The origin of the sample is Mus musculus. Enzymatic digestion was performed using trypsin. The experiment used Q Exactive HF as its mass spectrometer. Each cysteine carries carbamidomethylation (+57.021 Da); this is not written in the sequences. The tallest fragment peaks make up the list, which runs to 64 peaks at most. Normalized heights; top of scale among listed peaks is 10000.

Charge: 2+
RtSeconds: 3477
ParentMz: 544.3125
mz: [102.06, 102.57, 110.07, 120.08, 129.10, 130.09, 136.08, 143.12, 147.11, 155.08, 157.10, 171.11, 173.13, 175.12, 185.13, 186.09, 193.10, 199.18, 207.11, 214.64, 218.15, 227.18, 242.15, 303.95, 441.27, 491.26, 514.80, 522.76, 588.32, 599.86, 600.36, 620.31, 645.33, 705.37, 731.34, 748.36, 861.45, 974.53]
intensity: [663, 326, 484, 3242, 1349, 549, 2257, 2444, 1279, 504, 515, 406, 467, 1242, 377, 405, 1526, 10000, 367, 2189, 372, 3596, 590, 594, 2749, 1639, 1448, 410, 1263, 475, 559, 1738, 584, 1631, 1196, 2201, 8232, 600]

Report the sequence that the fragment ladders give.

A neutral mass of 1086.610 Da follows from the precursor at m/z 544.3125 with charge 2+.

From the C-terminus, the y series, with water plus one proton (19.018) as its origin:
y1 147.11: +128.09 = K
y2 218.15: +71.04 = A
y4 491.26: +273.11 = a gap that fits C(+57.02) + L/I, or S + W (order open)
y5 620.31: +129.05 = E
y6 748.36: +128.05 = Q
y7 861.45: +113.09 = L/I
y8 974.53: +113.08 = L/I
What remains between the final y ion and the whole peptide (MH+)? 113.09 = L/I

From these steps alone: LLLQE{273.11}AK. L = Leu or Ile.

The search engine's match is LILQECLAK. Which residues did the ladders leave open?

273.11 Da is C[Carbamidomethyl]L, whose residues add up to 273.115.
Calculated mass 1086.611 Da; observed 1086.610 Da.

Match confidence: very high
Fragment annotation:
147.11 → y1
218.15 → y2
491.26 → y4
620.31 → y5
748.36 → y6
861.45 → y7
974.53 → y8
227.18 → b2
129.10 → y1-H2O
130.09 → y1-NH3
731.34 → y6-NH3
199.18 → a2
185.13 → int(LA)
242.15 → int(LQ)
102.06 → E immonium